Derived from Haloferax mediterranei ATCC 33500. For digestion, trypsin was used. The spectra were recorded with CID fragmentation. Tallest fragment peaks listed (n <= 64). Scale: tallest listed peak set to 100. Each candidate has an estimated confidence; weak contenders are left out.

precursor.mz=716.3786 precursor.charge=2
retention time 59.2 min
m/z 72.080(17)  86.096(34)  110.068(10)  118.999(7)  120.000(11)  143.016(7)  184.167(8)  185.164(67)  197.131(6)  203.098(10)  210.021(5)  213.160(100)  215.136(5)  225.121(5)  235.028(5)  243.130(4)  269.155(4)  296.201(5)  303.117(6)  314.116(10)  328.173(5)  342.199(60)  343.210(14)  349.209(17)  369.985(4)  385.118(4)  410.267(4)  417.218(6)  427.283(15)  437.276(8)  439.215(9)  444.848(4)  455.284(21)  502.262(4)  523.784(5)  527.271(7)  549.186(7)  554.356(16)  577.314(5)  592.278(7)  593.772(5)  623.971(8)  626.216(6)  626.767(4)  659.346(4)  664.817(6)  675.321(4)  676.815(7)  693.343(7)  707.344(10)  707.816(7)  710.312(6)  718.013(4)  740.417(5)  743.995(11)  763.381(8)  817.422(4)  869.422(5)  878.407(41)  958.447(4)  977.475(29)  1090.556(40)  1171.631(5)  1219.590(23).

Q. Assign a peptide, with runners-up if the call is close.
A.
1. LVELVDADEVTTK (90%)

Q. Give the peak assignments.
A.
m/z 72.08: immonium V
m/z 86.10: immonium L/I
m/z 185.16: a2
m/z 213.16: b2
m/z 342.20: b3
m/z 349.21: y3
m/z 437.28: b4-H2O
m/z 455.28: b4
m/z 554.36: b5
m/z 577.31: y5
m/z 675.32: y6-NH3
m/z 740.42: b7
m/z 763.38: y7
m/z 878.41: y8
m/z 977.48: y9
m/z 1090.56: y10
m/z 1219.59: y11

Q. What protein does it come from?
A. Aspartyl/glutamyl-tRNA(Asn/Gln) amidotransferase subunit B (gatB, I3R2B0), residues 394 to 406.

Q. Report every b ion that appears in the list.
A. b2, b3, b4, b5 and b7.

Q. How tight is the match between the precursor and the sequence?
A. Theoretical m/z = 716.3825, thus error = -5.4 ppm.